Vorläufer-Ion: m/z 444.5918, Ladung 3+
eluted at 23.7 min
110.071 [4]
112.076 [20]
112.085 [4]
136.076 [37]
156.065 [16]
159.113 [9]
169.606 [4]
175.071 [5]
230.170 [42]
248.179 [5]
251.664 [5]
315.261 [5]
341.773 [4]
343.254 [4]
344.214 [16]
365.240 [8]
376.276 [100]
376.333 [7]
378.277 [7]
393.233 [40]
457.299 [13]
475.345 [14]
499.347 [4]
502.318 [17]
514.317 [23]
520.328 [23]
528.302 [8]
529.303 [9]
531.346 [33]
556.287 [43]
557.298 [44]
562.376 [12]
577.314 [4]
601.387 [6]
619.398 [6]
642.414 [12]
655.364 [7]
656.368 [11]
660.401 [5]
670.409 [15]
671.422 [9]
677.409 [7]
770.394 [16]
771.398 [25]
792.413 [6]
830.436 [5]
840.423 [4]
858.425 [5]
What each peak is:
| m/z | ion |
|---|---|
| 376.276 | y1 +K(tmt) |
| 475.345 | y2 +V |
| 562.376 | y3 +S |
| 677.409 | y4 +D |
| 393.233 | b1 +(tmt)-Y |
| 655.364 | b3 +YV |
| 770.394 | b4 +D |
| 365.240 | a1 |
| 528.302 | a2 |
| 136.076 | imm. Y |
| 230.170 | whole tag |
Proposed peptide: (tmt)-YYVDSVK(tmt) 99%
Chemical formula: C57[13C]8H100N10[15N]2O17 | Theoretical neutral mass: 1330.7538 Da | Explained intensity: 40% | Backbone bonds with an ion: 5 of 6 | Organism: Homo sapiens | Measured neutral mass: 1330.754 Da | Order not fixed by the main ion series: Y2-V3

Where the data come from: This sample is of Homo sapiens origin. Sample details: material: vitreous humor. Proteolysis was carried out with trypsin. The fragmentation method was HCD, and the measurements were made on Orbitrap Exploris 480.